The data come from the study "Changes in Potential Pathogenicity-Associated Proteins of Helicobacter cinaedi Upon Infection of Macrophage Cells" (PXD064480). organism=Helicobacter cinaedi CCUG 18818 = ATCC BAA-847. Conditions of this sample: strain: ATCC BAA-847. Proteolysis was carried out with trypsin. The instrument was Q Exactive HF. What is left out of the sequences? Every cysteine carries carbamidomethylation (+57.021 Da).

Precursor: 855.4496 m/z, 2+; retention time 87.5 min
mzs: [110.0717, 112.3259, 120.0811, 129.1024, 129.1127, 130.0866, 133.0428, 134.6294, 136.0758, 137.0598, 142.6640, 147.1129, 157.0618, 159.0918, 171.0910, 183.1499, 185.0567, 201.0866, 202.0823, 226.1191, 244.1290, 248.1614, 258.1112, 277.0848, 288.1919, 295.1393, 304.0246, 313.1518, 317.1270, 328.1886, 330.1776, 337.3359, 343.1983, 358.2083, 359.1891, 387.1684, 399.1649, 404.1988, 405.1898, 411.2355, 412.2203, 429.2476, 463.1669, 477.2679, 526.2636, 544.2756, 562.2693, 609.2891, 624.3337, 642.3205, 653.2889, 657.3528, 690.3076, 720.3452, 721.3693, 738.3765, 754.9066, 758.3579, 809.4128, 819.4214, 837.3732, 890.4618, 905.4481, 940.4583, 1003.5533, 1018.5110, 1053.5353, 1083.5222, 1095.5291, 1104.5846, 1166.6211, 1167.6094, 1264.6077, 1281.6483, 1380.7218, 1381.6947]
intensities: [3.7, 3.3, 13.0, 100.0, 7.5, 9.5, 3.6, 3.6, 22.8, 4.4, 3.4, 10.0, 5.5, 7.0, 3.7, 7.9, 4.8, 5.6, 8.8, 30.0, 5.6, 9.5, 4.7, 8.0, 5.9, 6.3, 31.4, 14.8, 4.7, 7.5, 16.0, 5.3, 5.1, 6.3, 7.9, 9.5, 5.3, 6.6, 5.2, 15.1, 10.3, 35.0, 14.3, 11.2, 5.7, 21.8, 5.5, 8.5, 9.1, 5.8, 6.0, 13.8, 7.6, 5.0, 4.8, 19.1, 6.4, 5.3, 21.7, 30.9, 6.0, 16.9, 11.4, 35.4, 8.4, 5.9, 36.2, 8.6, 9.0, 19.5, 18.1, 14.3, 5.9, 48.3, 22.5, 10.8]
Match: SNKVDIIMANFTQTK, confident
Molecular formula: C74H124N20O24S | Calculated mass: 1708.8818 Da | Precursor error: +1.7 ppm | Bonds covered: 12 of 14 | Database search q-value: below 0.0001 | Measured neutral mass: 1708.885 Da | Residues the ladder does not order: S1-N2, T12-Q13
Fragment ions: y1 (147.11) | y2 (248.16) | y4 (477.27) | y5 (624.33) | y6 (738.38) | y7 (809.41) | y8 (940.46) | y9 (1053.54) | y10 (1166.62) | y11 (1281.65) | y12 (1380.72) | y13^2+ (754.91) | b2 (202.08) | b3 (330.18) | b4 (429.25) | b5 (544.28) | b6 (657.35) | y1-18 (129.10) | y1-17 (130.09) | y3-18 (358.21) | y3-17 (359.19) | y11-17 (1264.61) | b2-17 (185.06) | b3-17 (313.15) | b4-18 (411.24) | b4-17 (412.22) | b5-18 (526.26) | internal MAN (317.13) | internal VDI (328.19) | internal KVD (343.20) | Imm-F (120.08)